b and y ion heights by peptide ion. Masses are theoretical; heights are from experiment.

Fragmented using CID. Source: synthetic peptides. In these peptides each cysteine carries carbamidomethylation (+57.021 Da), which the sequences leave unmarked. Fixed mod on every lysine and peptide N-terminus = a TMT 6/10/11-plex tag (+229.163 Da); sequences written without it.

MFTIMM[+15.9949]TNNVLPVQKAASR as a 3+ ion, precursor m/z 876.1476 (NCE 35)
[
543.335, 500 <y8++>;
599.877, 333 <y9++>;
609.327, 167 <b3>;
722.411, 333 <b4>;
763.454, 167 <y12++>;
813.978, 167 <y13++>;
853.451, 333 <b5>;
1085.663, 1000 <y8>;
1101.534, 333 <b7>;
1133.616, 167 <y18++>;
1198.747, 500 <y9>
]

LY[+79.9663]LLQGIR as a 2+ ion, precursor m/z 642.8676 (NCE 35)
[
288.203, 120 <y2>;
293.687, 10 <y5++>;
343.254, 880 <b1>;
345.224, 540 <y3>;
473.283, 390 <y4>;
586.367, 700 <y5>;
699.451, 600 <y6>;
812.452, 670 <b4>;
940.511, 1000 <b5>;
942.481, 950 <y7>;
997.532, 420 <b6>;
1110.616, 810 <b7>
]

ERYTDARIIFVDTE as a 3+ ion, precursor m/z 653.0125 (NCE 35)
[
249.108, 57 <y2>;
258.161, 38 <b2++>;
339.692, 19 <b3++>;
359.213, 38 <b1>;
390.216, 38 <b4++>;
447.730, 1000 <b5++>;
463.203, 38 <y4>;
483.248, 38 <b6++>;
496.774, 94 <y8++>;
515.314, 132 <b2>;
532.293, 283 <y9++>;
561.299, 283 <b7++>;
589.806, 340 <y10++>;
610.272, 585 <y5>;
617.841, 283 <b8++>;
640.330, 76 <y11++>;
674.383, 151 <b9++>;
721.862, 38 <y12++>;
723.356, 38 <y6>;
747.917, 151 <b10++>;
779.425, 113 <b4>;
797.451, 321 <b11++>;
799.912, 76 <y13++>;
836.440, 38 <y7>;
854.965, 699 <b12++>;
894.452, 189 <b5>;
905.488, 717 <b13++>;
1063.578, 208 <y9>
]

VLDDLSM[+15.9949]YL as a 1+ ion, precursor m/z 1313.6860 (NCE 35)
[
442.201, 90 <y3>;
529.233, 10 <y4>;
557.350, 530 <b3>;
672.377, 1000 <b4>;
757.344, 40 <y6>;
785.461, 520 <b5>;
872.493, 550 <b6>;
985.455, 30 <y8>;
1019.528, 380 <b7>;
1182.591, 770 <b8>
]

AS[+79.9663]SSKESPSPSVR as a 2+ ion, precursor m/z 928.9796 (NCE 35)
[
274.187, 10 <y2>;
301.207, 60 <b1>;
361.219, 20 <y3>;
458.272, 260 <y4>;
468.206, 50 <b2>;
545.304, 70 <y5>;
555.238, 30 <b3>;
564.789, 10 <b6++>;
608.348, 60 <y9++>;
642.357, 600 <y6>;
651.864, 60 <y10++>;
656.831, 40 <b8++>;
695.380, 140 <y11++>;
700.347, 90 <b9++>;
729.389, 1000 <y7>;
748.874, 30 <b10++>;
778.880, 80 <y12++>;
792.390, 170 <b11++>;
841.924, 210 <b12++>;
858.432, 180 <y8>;
999.528, 30 <b5>;
1128.570, 330 <b6>;
1215.689, 140 <y9>;
1302.721, 170 <y10>;
1389.754, 250 <y11>;
1399.687, 40 <b9>;
1496.740, 20 <b10>;
1556.752, 50 <y12>;
1583.772, 20 <b11>;
1682.840, 70 <b12>
]

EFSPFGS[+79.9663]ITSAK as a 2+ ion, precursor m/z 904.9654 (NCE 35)
[
359.213, 290 <b1>;
376.276, 1000 <y1>;
447.313, 210 <y2>;
458.241, 120 <y6++>;
486.752, 20 <y7++>;
506.281, 500 <b2>;
534.345, 270 <y3>;
560.286, 120 <y8++>;
593.313, 810 <b3>;
608.812, 40 <y9++>;
635.393, 450 <y4>;
652.328, 100 <y10++>;
690.366, 190 <b4>;
725.863, 90 <y11++>;
748.477, 830 <y5>;
837.434, 530 <b5>;
894.456, 80 <b6>;
915.475, 60 <y6>;
972.496, 60 <y7>;
1061.454, 40 <b7>;
1119.565, 370 <y8>;
1174.538, 30 <b8>;
1216.618, 480 <y9>;
1275.586, 20 <b9>;
1303.650, 120 <y10>;
1362.618, 10 <b10>;
1433.655, 210 <b11>;
1450.718, 120 <y11>
]

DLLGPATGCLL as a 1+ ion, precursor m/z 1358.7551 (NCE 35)
[
458.281, 290 <b2>;
563.286, 40 <y5>;
571.365, 640 <b3>;
628.387, 560 <b4>;
725.440, 130 <b5>;
731.376, 250 <y7>;
788.397, 310 <y8>;
796.477, 520 <b6>;
897.524, 490 <b7>;
901.481, 80 <y9>;
954.546, 290 <b8>;
1014.565, 140 <y10>;
1114.576, 960 <b9>;
1227.661, 1000 <b10>
]